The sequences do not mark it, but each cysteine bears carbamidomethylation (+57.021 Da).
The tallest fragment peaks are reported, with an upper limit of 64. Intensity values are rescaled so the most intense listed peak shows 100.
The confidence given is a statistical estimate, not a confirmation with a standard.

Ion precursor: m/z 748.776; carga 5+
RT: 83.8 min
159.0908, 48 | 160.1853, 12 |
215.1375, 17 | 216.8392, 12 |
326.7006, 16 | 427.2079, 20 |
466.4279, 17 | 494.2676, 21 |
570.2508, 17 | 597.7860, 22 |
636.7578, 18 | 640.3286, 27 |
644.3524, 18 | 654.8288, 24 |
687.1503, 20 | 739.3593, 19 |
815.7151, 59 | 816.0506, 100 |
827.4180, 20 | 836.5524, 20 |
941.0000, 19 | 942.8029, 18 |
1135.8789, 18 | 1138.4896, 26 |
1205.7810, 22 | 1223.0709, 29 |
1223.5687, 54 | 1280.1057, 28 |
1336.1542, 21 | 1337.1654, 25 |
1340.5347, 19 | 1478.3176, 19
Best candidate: FETLHGVSHWIPEERPDEVADLLLEWFAAHPV [0.60]; else another sequence or form [0.40]
Neutral mass: 3738.844 Da
Marked peaks: [(816.0506, "b21^3 13C"), (815.7151, "b21^3"), (1223.5687, "b21^2 13C"), (159.0908, "immonium W"), (1223.0709, "b21^2"), (597.7860, "b10^2"), (494.2676, "y5"), (1336.1542, "b23^2"), (427.2079, "b8-18^2"), (827.4180, "y7"), (215.1375, "y2")]

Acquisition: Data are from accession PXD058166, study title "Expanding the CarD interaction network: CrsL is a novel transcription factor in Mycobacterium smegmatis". The biological material was derived from Mycolicibacterium smegmatis. Sample conditions: material: cells; genotype: ApeB-FLAG; treatment: anhydrotetracycline induction; dose: 10 ng/mL anhydrotetracycline; time: stationary phase (24 h); medium: Middlebrook 7H9 with 0.2% glycerol and 0.05% Tween 80; extract: anti-FLAG immunoprecipitation eluate. Enzyme used for proteolysis: trypsin. How were the spectra acquired? On Orbitrap Fusion Lumos, using HCD.